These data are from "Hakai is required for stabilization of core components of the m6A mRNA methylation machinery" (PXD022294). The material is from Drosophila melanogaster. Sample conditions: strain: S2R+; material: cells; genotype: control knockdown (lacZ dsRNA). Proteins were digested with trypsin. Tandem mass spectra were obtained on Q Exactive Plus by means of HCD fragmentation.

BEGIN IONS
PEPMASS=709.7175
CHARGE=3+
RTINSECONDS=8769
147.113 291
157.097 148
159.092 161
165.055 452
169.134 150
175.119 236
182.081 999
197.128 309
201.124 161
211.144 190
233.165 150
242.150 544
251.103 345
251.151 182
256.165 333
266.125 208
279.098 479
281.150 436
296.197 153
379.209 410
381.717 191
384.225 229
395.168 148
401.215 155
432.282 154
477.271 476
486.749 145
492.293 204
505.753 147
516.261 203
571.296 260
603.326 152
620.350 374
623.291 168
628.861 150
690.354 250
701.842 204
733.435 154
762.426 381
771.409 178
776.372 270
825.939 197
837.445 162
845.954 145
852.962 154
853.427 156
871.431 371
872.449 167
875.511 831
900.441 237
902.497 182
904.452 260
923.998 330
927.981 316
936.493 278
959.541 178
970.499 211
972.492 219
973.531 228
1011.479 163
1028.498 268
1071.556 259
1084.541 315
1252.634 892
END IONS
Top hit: AAIQLQHLPANVEQHPVVY
Assignment confidence: 99%
Modifications: none
Elemental formula: C97H151N27O27
Monoisotopic mass: 2126.1273 Da
Precursor mass error: +1.6 ppm
Share of listed intensity explained: 58%
Bond coverage: 10 of 18
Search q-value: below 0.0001
From protein: CROL ALPHA (crol, O61360)
Protein positions: 944-962
Taxon: Drosophila melanogaster
Measured neutral mass: 2126.131 Da
Residues whose order the peaks leave open: A1-I3, L5-H7, P9-A10, E13-H15, P16-V17
Ion assignments: 182.081 (y1) | 1252.634 (y11) | 875.511 (b8) | 242.150 (int(IQ)) | 477.271 (y4) | 281.150 (y2) | 379.209 (int(LQH)) | 762.426 (b7) | 620.350 (b12-NH3++) | 871.431 (y7) | 256.165 (b3) | 923.998 (b17++) | 927.981 (y16-NH3++) | 1084.541 (y9) | 197.128 (int(PV)) | 936.493 (y16++) | 384.225 (b4) | 973.531 (b18++) | 970.499 (y8) | 266.125 (int(QH)) | 492.293 (int(LQHL)) | 825.939 (b15++) | 381.717 (b7++) | 211.144 (int(LP)) | 251.151 (int(HL)) | 853.427 (y7-H2O) | 296.197 (int(PVV)) | 628.861 (b12++) | 169.134 (int(PV-CO)) | 395.168 (int(EQH))